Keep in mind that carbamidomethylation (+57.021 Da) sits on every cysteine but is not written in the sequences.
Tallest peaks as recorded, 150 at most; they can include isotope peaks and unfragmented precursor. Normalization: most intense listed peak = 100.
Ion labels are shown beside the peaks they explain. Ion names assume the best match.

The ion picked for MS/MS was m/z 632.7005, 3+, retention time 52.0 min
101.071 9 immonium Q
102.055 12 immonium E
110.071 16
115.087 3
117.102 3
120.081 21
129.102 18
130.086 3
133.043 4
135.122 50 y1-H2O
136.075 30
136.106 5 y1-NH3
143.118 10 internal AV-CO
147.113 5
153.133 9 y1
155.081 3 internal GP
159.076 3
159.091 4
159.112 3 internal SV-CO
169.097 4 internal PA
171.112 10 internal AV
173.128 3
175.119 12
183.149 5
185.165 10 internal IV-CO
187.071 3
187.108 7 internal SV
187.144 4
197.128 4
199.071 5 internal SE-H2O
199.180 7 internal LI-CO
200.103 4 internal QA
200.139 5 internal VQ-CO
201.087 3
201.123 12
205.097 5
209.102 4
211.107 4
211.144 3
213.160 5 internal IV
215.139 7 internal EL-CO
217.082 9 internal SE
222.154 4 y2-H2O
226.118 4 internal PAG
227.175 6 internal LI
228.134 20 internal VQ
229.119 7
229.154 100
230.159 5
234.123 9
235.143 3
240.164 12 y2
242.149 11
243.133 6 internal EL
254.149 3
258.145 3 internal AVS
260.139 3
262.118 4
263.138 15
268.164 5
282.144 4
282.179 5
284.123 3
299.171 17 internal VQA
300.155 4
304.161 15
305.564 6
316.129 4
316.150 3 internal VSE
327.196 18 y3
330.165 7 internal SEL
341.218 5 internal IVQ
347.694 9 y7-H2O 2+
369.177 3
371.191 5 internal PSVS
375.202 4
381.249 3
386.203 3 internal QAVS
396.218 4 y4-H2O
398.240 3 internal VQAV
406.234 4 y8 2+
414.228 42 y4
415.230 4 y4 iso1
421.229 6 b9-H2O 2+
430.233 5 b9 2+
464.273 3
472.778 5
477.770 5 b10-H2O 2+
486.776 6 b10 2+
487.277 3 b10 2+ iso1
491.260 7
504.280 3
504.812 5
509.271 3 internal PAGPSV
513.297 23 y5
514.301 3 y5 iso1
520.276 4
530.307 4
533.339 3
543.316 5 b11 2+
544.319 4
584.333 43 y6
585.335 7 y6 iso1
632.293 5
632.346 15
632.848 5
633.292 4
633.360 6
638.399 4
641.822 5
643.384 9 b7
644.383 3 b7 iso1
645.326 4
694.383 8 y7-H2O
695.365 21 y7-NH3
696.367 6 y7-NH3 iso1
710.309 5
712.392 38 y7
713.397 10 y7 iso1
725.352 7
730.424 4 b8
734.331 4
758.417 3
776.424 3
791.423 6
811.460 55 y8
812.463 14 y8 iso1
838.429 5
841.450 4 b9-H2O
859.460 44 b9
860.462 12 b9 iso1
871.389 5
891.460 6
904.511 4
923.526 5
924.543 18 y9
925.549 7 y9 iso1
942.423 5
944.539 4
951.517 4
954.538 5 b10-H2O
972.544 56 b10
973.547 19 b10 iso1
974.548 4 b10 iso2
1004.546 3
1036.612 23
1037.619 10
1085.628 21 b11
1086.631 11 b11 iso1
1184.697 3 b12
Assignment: K[+6.0201]PAGPSVSELIVQAVSSSK[+6.0201]
Posterior probability: 0.99
Modifications: a heavy SILAC label on K1 and a heavy SILAC label on K19 | Theoretical neutral mass: 1895.0767 Da | Precursor error: +1.6 ppm | Explained intensity: 59% | Backbone bonds with an ion: 12 of 18 | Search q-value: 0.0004 | Protein match: Histone H1.1 (H1-1, P43275) | Location: 36-54 | Taxon: Mus musculus | Neutral mass: 1895.080 Da | Residues the ladder does not order: K1-V7

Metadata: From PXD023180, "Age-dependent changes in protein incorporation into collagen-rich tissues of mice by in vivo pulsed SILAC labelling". This one is from Mus musculus. Sample details: treatment: pulsed SILAC heavy lysine diet. The protein sample was treated with trypsin for digestion. MS/MS fragmentation: HCD.